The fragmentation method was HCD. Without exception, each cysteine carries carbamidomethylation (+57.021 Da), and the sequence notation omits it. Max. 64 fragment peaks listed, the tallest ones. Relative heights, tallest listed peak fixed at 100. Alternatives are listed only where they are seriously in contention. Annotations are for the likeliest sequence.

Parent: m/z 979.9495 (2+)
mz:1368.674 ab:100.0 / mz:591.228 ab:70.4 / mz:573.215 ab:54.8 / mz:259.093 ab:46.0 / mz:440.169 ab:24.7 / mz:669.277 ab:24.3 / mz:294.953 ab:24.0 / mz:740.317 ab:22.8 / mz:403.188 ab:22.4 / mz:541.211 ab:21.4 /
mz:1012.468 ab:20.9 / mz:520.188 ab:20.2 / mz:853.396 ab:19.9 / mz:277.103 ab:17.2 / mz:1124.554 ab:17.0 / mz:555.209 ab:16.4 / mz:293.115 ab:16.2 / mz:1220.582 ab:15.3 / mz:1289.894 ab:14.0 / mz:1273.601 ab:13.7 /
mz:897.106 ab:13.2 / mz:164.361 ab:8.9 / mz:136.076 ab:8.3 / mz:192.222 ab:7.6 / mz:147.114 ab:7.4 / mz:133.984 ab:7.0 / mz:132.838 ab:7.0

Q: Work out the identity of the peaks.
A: 136.076 is imm(Y), 259.093 is y2-H2O, 277.103 is y2, 293.115 is int YE, 440.169 is y3, 520.188 is b5, 541.211 is y4, 573.215 is b6-H2O, 591.228 is b6, 669.277 is y6, 740.317 is y7, 853.396 is y8, 1124.554 is y11, 1368.674 is y13

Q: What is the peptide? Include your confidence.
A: SSEDTAPFLGTLAGATYEE, probability 0.99

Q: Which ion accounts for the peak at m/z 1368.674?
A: That's y13 at m/z 1368.674, in other words the last 13 residues (PFLGTLAGATYEE), charge 1+.

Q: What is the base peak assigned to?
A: Peak at m/z 1368.674, assigned y13: the last 13 residues (PFLGTLAGATYEE), charge 1+.

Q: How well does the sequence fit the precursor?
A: Using the theoretical m/z of 979.9469, one obtains an error of +2.6 ppm.

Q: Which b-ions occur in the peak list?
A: b5 and b6.